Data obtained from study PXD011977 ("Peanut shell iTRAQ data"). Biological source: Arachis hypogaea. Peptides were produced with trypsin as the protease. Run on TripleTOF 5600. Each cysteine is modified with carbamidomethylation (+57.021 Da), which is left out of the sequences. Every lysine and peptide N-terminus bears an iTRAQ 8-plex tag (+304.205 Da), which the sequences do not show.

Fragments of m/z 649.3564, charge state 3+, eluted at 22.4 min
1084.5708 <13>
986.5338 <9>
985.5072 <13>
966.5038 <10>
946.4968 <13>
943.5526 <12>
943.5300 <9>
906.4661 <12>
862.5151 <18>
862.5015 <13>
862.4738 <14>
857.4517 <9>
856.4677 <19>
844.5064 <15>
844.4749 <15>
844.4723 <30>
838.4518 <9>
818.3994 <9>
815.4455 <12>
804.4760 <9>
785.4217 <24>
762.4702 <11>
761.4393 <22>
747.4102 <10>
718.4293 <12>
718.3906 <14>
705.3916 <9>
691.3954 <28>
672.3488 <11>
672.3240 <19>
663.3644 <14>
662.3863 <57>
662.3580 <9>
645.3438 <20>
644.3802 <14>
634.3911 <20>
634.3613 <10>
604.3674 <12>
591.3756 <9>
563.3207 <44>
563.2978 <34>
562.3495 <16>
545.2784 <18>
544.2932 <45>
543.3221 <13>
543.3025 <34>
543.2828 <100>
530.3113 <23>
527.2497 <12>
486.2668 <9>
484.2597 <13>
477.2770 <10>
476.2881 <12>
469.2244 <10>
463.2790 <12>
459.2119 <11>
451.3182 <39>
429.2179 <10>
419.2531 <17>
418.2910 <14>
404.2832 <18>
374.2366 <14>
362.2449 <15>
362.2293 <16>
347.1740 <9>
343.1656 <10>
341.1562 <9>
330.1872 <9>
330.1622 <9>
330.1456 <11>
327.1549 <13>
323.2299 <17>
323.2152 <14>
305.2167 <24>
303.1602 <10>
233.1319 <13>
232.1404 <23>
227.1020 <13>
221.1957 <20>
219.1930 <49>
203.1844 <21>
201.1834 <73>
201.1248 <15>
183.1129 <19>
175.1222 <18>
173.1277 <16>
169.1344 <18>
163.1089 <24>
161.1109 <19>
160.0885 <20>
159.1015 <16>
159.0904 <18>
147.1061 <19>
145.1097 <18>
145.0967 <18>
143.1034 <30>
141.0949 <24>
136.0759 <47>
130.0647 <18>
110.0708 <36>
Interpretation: GNSVVTVEALEPVN(+0.98)RG
Conf.: firm, 98%
Modifications: deamidation on N14
Molecular formula: C76[13C]7H140N23[15N]O29
Mass error: +2.6 ppm
Matched intensity: 27%
Backbone bonds with an ion: 13 of 15
Order not fixed by the main ion series: P12-V13, R15-G16
Peak identities: 543.2828 = y5; 662.3863 = b4; 563.2978 = b3; 785.4217 = y7; 305.2167 = intact tag; 232.1404 = y2; 761.4393 = b5; 645.3438 = b4-NH3; 634.3911 = a4; 856.4677 = y8; 672.3240 = y6; 362.2293 = b1; 844.4749 = b6-H2O; 644.3802 = b4-H2O; 985.5072 = y9; 862.5015 = b6; 1084.5708 = y10; 943.5526 = b7-H2O; 476.2881 = b2; 330.1456 = y3-NH3; 429.2179 = y4-NH3; 838.4518 = y8-H2O; 347.1740 = y3